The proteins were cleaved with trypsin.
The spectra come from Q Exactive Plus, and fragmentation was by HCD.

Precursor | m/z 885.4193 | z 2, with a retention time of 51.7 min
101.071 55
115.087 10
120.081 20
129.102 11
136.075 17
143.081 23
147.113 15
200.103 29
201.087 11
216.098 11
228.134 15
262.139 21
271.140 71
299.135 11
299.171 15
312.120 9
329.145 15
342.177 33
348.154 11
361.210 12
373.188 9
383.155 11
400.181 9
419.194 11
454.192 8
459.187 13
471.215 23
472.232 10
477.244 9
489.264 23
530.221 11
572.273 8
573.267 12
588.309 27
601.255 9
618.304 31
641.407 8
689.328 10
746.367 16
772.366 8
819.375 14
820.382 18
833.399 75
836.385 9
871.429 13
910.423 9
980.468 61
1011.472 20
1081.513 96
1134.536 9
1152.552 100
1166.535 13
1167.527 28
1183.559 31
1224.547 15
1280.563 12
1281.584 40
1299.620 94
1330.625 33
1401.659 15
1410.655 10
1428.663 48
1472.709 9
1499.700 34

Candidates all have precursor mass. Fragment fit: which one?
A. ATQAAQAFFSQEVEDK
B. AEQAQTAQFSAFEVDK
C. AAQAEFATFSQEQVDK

C, that is, AAQAEFATFSQEQVDK. Tally of matched b and y ions: 2 for A, 6 for B and 18 for C.

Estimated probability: 0.99
Ions assigned: 147.11 -> y1, 262.14 -> y2, 361.21 -> y3, 489.26 -> y4, 618.30 -> y5, 746.37 -> y6, 833.40 -> y7, 980.47 -> y8, 1081.51 -> y9, 1299.62 -> y11, 1428.66 -> y12, 1499.70 -> y13, 143.08 -> b2, 271.14 -> b3, 342.18 -> b4, 471.22 -> b5, 689.33 -> b7, 1281.58 -> b12, 129.10 -> y1-18, 1410.66 -> y12-18, 454.19 -> b5-17, 601.26 -> b6-17, 772.37 -> b8-18, 115.09 -> a2, 200.10 -> internal-AQ, 201.09 -> internal-AE, 216.10 -> internal-SQ, 228.13 -> internal-QV, 329.15 -> internal-QAE, 348.15 -> internal-AEF, 400.18 -> internal-AQAE, 419.19 -> internal-AEFA, 101.07 -> immonium Q, 120.08 -> immonium F